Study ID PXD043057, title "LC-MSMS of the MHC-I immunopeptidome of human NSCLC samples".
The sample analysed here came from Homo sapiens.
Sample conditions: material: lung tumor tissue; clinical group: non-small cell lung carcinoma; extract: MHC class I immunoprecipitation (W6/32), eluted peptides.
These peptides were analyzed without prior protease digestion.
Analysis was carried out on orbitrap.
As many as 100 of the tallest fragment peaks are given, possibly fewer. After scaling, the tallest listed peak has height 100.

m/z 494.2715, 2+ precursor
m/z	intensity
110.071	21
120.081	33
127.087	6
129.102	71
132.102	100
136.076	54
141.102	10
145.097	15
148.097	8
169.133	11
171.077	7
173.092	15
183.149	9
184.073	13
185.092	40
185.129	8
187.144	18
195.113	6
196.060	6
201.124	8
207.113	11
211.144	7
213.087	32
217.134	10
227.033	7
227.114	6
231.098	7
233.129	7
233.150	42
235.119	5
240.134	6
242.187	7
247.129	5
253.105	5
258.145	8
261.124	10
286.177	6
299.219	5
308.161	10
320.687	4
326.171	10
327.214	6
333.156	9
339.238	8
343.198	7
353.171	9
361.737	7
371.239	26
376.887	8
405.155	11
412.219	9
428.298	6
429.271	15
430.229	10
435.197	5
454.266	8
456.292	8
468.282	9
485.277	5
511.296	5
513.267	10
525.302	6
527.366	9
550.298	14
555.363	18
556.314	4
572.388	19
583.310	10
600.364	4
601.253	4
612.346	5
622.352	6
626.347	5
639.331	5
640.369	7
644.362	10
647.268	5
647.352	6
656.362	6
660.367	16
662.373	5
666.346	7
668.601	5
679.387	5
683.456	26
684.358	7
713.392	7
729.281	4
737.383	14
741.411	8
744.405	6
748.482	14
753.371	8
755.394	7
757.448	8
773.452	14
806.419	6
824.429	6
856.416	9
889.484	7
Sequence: DPLKETATI (high, 99%)
Formula: C43H74N10O16; Theoretical neutral mass: 986.5284 Da; Bond coverage: 7 of 8; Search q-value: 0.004; Protein match: WD repeat and FYVE domain-containing protein 3 (WDFY3, Q8IZQ1); Position in protein: 2947-2955; Residues the ladder does not order: D1-P2
What each peak is: y(1)+ 132.102, a(2)+ 185.092, b(2)+ 213.087, y(2)+ 233.150, y(3)-H2O+ 286.177, b(3)-H2O+ 308.161, b(3)+ 326.171, internal PLK 339.238, internal KETA 430.229, b(4)+ 454.266, internal PLKE 468.282, b(5)+ 583.310, internal PLKETA 640.369, y(6)-H2O+ 644.362, a(6)+ 656.362, y(6)+ 662.373, b(6)-H2O+ 666.346, b(6)+ 684.358, b(7)-H2O+ 737.383, b(7)+ 755.394, y(7)-H2O+ 757.448